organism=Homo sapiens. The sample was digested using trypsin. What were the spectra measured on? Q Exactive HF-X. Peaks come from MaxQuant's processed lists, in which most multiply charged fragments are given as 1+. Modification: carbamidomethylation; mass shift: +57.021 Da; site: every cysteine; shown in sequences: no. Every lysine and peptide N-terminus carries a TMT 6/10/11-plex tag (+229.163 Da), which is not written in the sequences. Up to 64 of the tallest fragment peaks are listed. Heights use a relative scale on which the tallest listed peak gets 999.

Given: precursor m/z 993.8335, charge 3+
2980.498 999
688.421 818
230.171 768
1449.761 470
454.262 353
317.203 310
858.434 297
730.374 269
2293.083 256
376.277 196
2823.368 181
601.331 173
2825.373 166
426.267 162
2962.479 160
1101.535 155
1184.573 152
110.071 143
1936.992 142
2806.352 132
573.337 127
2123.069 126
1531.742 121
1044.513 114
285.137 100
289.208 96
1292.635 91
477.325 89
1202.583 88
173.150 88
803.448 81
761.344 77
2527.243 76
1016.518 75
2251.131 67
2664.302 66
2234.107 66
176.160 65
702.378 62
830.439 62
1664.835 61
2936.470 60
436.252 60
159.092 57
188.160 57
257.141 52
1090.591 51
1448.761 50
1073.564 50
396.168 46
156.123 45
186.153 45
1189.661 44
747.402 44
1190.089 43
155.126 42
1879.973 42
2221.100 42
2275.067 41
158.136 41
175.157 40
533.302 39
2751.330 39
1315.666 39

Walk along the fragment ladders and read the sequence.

The precursor m/z of 993.8335 at charge 3+ translates to a neutral mass of 2978.479 Da.

From the C-terminus, the y series, with water plus one proton (19.018) as its origin:
y1 376.277: +357.259 = K(+229.16)
y2 477.325: +101.048 = T
y4 688.421: +211.096 = possibly N + P
y5 803.448: +115.027 = D
y7 1090.591: +287.143 = possibly M + R, or T + W
y8 1189.661: +99.070 = V
y10 1448.761: +259.100 = possibly C(+57.02) + V, or M + Q
y12 1664.835: +216.074 = possibly D + T, or E + S
Step from the final y ion to the whole peptide (MH+): 1314.65 = a stretch that the mass alone does not identify

Reading the b ions from the N-terminus, with a proton (1.007) as the start:
b1 317.203: +316.196 = S with the terminal +229.16
b2 454.262: +137.059 = H
b3 601.331: +147.069 = F
b4 730.374: +129.043 = E
b5 858.434: +128.060 = Q
b6 1044.513: +186.079 = W
b7 1101.535: +57.022 = G
b8 1202.583: +101.048 = T
b9 1315.666: +113.083 = L/I
b11 1531.742: +216.076 = possibly D + T, or E + S

These steps get as far as SHFEQWGTL[216.076][259.100]V[287.143]D[211.096]TK, leaving the gaps open. L is written for L/I.

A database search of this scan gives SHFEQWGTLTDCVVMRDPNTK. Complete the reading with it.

216.076 Da is TD, whose residues add up to 216.075.
259.100 Da is C(cam)V, whose residues add up to 259.099.
287.143 Da is MR, whose residues add up to 287.142.
211.096 Da is PN, whose residues add up to 211.096.
Its calculated mass is 2978.478 Da, and the precursor gives 2978.479.

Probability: 0.99
Identified fragments:
m/z 110.07: imm H
m/z 159.09: imm W
m/z 230.17: intact tag
m/z 257.14: int(HF-CO)
m/z 285.14: int(HF)
m/z 289.21: a1
m/z 317.20: b1
m/z 376.28: y1
m/z 426.27: a2
m/z 436.25: b2-H2O
m/z 454.26: b2
m/z 477.33: y2
m/z 573.34: a3
m/z 601.33: b3
m/z 688.42: y4
m/z 702.38: a4
m/z 730.37: b4
m/z 803.45: y5
m/z 830.44: a5
m/z 858.43: b5
m/z 1016.52: a6
m/z 1044.51: b6
m/z 1073.56: y7-NH3
m/z 1090.59: y7
m/z 1101.54: b7
m/z 1184.57: b8-H2O
m/z 1189.66: y8
m/z 1190.09: y18++
m/z 1202.58: b8
m/z 1315.67: b9
m/z 1448.76: y10
m/z 1531.74: b11
m/z 1664.84: y12
m/z 2275.07: b17-NH3